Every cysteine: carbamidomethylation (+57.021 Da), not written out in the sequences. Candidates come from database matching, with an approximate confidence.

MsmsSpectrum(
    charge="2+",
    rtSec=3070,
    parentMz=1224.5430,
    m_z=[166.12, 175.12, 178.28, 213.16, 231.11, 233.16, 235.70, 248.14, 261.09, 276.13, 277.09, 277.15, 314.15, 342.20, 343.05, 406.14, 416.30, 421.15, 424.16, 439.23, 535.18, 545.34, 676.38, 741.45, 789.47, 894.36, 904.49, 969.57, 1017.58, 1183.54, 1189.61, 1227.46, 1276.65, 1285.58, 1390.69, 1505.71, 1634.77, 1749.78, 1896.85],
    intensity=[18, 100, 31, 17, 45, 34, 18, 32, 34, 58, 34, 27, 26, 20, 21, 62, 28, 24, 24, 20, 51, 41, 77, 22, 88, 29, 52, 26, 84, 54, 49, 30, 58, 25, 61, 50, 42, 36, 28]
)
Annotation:
- 175.12: y1
- 248.14: a2
- 261.09: ME internal
- 276.13: b2
- 277.09: M[+15.9949]E internal
- 406.14: b3-NH3
- 416.30: y3
- 535.18: b4-NH3
- 545.34: y4
- 676.38: y5
- 789.47: y6
- 904.49: y7
- 1017.58: y8
- 1189.61: y10
- 1276.65: y11
- 1390.69: y12
- 1505.71: y13
- 1634.77: y14
- 1749.78: y15
- 1896.85: y16
Top candidate: QFM[+15.9949]EFDEDNSGDIDIMELKR [99%]
Modified residues: oxidation on M3
Calculated mass: 2447.0621 Da
Share of listed intensity explained: 68%
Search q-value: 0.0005
Observed mass: 2447.071 Da
Stretches of unproven order: Q1-F2, M3-E4, G11-D12, L18-K19

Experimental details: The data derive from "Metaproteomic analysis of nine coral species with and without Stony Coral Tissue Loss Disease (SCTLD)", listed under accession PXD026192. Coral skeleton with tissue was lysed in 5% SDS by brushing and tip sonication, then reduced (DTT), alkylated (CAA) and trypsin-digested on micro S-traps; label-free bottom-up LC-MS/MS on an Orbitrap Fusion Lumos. Recorded for this sample: organism: Meandrina meandrites; material: coral nubbin (tissue with skeleton). Enzymatic digestion was performed using trypsin. The experiment used Orbitrap Fusion Lumos as its mass spectrometer.